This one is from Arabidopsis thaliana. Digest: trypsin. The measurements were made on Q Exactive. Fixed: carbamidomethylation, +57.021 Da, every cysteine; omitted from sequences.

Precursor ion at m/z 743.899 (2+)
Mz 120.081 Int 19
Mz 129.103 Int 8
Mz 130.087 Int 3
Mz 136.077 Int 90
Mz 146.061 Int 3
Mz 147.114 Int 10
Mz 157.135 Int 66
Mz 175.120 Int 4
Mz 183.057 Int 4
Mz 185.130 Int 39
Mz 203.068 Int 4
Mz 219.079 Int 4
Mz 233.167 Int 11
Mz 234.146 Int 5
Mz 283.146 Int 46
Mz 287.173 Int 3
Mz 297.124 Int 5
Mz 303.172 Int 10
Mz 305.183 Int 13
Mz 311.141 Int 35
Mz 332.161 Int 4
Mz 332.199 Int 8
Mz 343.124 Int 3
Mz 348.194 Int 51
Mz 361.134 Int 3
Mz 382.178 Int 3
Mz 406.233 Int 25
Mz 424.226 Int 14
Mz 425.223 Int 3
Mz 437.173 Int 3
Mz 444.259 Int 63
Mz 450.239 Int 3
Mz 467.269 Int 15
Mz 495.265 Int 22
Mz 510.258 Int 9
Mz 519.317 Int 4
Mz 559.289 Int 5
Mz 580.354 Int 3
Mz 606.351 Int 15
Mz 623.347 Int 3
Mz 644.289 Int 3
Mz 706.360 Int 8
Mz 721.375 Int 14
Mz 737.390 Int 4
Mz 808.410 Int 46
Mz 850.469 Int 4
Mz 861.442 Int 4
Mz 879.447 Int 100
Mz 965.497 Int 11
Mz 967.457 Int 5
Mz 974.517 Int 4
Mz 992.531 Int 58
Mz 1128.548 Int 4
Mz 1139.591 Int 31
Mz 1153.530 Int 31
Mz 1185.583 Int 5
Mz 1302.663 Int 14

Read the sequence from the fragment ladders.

The neutral mass calculated from the precursor m/z 743.899 and charge 2+ is 1485.783 Da.

y series, read from the C-terminus, beginning at water plus a proton (19.018):
y1 147.114: +128.096 = K
y3 305.183: +158.069 = a gap that could be A + S, or G + T
y4 406.233: +101.050 = T
y5 519.317: +113.084 = L/I
y6 606.351: +87.034 = S
y7 721.375: +115.024 = D
y8 808.410: +87.035 = S
y9 879.447: +71.037 = A
y10 992.531: +113.084 = L/I
y11 1139.591: +147.060 = F
y12 1302.663: +163.072 = Y
What is left from the last y ion to MH+: 184.13 = a gap that could be A + L/I

For the b series, read from the N-terminus and start from a proton (1.007):
b2 185.130: +184.123 = a gap that could be A + L/I
b3 348.194: +163.064 = Y
b4 495.265: +147.071 = F

From these steps alone: [184.123 Da]YFLASDSLT[158.069 Da]K. Leu and Ile weigh the same, so both are written L.

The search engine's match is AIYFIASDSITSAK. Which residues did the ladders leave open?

AI weighs 184.121, for the gap of 184.123.
SA weighs 158.069, for the gap of 158.069.
Calculated mass 1485.772 Da; observed 1485.783 Da.

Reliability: 99%
Fragment matches: 120.081 immonium F; 129.103 y1-H2O; 130.087 y1-NH3; 136.077 immonium Y; 147.114 y1; 157.135 a2; 185.130 b2; 203.068 int(SD); 283.146 int(YF-CO); 287.173 y3-H2O; 305.183 y3; 311.141 int(YF); 332.199 int(FIA); 348.194 b3; 406.233 y4; 424.226 int(IYF); 467.269 a4; 495.265 b4; 519.317 y5; 606.351 y6; 721.375 y7; 808.410 y8; 861.442 y9-H2O; 879.447 y9; 974.517 y10-H2O; 992.531 y10; 1139.591 y11; 1302.663 y12